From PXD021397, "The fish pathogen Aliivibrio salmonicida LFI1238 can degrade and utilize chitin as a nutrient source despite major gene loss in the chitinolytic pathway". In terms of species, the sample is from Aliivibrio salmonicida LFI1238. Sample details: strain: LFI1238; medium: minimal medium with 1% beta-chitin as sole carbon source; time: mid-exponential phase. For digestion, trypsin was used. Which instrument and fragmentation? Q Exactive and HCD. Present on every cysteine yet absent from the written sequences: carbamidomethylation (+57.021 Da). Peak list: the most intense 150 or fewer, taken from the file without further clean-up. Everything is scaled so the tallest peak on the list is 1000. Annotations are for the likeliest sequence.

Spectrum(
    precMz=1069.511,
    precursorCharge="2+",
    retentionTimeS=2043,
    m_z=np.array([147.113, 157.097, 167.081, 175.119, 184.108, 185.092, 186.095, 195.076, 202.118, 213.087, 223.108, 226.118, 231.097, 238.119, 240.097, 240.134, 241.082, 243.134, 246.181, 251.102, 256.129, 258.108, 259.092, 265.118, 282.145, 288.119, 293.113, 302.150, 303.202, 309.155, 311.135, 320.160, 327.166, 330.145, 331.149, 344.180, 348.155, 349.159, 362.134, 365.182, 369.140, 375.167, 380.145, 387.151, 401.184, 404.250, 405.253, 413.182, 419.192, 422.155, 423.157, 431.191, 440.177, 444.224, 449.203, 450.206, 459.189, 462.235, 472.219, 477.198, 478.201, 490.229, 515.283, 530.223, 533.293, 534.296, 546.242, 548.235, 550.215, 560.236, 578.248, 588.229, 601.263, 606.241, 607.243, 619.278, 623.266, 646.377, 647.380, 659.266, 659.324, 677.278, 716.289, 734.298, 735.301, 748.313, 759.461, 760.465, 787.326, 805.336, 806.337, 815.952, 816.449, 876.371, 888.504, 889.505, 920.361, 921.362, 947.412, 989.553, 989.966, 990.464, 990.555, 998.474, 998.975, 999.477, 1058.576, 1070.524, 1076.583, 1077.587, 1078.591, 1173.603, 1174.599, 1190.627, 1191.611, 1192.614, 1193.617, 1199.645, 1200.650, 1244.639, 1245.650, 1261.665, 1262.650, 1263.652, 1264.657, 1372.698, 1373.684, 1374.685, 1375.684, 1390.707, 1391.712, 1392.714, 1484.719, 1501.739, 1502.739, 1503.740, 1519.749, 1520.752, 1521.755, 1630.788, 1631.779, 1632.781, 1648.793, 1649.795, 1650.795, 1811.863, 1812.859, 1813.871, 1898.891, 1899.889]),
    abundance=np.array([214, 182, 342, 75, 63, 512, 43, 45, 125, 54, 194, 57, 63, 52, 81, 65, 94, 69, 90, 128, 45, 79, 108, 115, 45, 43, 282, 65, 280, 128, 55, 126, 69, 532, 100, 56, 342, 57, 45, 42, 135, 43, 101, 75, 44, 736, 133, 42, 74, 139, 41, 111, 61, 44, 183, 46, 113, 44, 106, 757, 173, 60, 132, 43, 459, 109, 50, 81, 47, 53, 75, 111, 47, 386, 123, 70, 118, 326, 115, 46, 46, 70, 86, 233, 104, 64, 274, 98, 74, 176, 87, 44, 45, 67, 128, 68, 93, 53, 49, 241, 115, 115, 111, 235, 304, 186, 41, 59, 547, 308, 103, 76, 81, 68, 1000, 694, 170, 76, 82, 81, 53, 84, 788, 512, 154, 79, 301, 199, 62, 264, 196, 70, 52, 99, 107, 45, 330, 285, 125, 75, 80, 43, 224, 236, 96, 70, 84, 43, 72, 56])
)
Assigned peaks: 147.113 y1, 246.181 y2, 303.202 y3, 404.250 y4, 533.293 y5, 646.377 y6, 759.461 y7, 888.504 y8, 989.553 y9, 1076.583 y10, 1191.611 y11, 1262.650 y12, 1390.707 y13, 1519.749 y14, 1648.793 y15, 1811.863 y16, 1898.891 y17, 998.474 y18^2+, 240.134 b3, 327.166 b4, 490.229 b5, 619.278 b6, 748.313 b7, 876.371 b8, 947.412 b9, 515.283 y5-H2O, 1058.576 y10-H2O, 1173.603 y11-H2O, 1244.639 y12-H2O, 1372.698 y13-H2O, 1373.684 y13-NH3, 1501.739 y14-H2O, 1630.788 y15-H2O, 989.966 y18-NH3^2+, 309.155 b4-H2O, 472.219 b5-H2O, 601.263 b6-H2O, 462.235 a5, 157.097 int(GV), 167.081 int(PS-H2O), 185.092 int(PS), 213.087 int(TE-H2O), 223.108 int(SY-CO), 231.097 int(TE), 238.119 int(APS-H2O), 240.097 int(EQ-H2O), 241.082 int(EE-H2O), 243.134 int(EL), 251.102 int(SY), 256.129 int(APS), 258.108 int(EQ), 259.092 int(EE), 265.118 int(YE-CO), 288.119 int(ETG), 293.113 int(YE), 330.145 int(PSY-H2O), 344.180 int(TEL), 348.155 int(PSY), 362.134 int(SYE-H2O), 369.140 int(EEQ-H2O), 380.145 int(SYE), 387.151 int(EEQ), 419.192 int(APSY), 422.155 int(YEE), 477.198 int(PSYE), 550.215 int(YEEQ), 606.241 int(PSYEE), 734.298 int(PSYEEQ), 186.095 int(PS) isotope, 331.149 int(PSY-H2O) isotope, 349.159 int(PSY) isotope, 405.253 y4 isotope, 423.157 int(YEE) isotope, 478.201 int(PSYE) isotope, 534.296 y5 isotope, 607.243 int(PSYEE) isotope, 647.380 y6 isotope, 735.301 int(PSYEEQ) isotope, 760.465 y7 isotope, 889.505 y8 isotope, 990.464 y18-NH3^2+ isotope, 990.555 y9 isotope, 998.975 y18^2+ isotope, 999.477 y18^2+ 2nd isotope, 1077.587 y10 isotope, 1078.591 y10 2nd isotope, 1174.599 y11-H2O isotope, 1192.614 y11 isotope, 1193.617 y11 2nd isotope, 1245.650 y12-H2O isotope, 1263.652 y12 isotope, 1264.657 y12 2nd isotope, 1374.685 y13-NH3 isotope, 1375.684 y13-NH3 2nd isotope, 1391.712 y13 isotope, 1392.714 y13 2nd isotope, 1502.739 y14-H2O isotope, 1503.740 y14-H2O 2nd isotope, 1520.752 y14 isotope, 1521.755 y14 2nd isotope, 1631.779 y15-H2O isotope, 1632.781 y15-H2O 2nd isotope, 1649.795 y15 isotope, 1650.795 y15 2nd isotope, 1812.859 y16 isotope, 1813.871 y16 2nd isotope, 1899.889 y17 isotope
Proposed sequence: AAPSYEEQAN[Deamidated]STELLETGVK - 0.99
PTMs: deamidation on N10; Calculated mass: 2137.0063 Da; Explained intensity: 86%; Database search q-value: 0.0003; Source protein: ATP synthase subunit beta (atpD, B6EHG4); Position in protein: 113-132; Protein's organism: Aliivibrio salmonicida